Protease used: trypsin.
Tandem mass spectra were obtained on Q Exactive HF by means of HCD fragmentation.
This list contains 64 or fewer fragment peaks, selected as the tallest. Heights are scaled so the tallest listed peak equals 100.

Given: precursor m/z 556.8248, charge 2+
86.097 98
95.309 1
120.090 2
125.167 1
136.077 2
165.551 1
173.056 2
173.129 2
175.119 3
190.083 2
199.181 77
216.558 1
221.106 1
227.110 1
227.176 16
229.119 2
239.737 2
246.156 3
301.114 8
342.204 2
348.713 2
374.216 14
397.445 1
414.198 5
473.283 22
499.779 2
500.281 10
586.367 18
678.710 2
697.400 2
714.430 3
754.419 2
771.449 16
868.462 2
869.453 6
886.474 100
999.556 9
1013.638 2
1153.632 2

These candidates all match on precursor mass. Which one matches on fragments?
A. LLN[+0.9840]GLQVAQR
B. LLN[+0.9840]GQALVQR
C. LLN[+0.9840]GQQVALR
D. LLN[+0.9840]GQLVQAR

Option D.

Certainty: 99%
Fragment matches:
886.47	y(8)
86.10	L/I immonium
199.18	a(2)
473.28	y(4)
586.37	y(5)
771.45	y(7)
227.18	b(2)
374.22	y(3)
500.28	y(9)(2+)
999.56	y(9)
301.11	int N[+0.9840]GQ
869.45	y(8)-NH3
414.20	int LN[+0.9840]GQ
246.16	y(2)
175.12	y(1)
714.43	y(6)
173.06	int N[+0.9840]G
697.40	y(6)-NH3
229.12	int LN[+0.9840]
342.20	b(3)
754.42	y(7)-NH3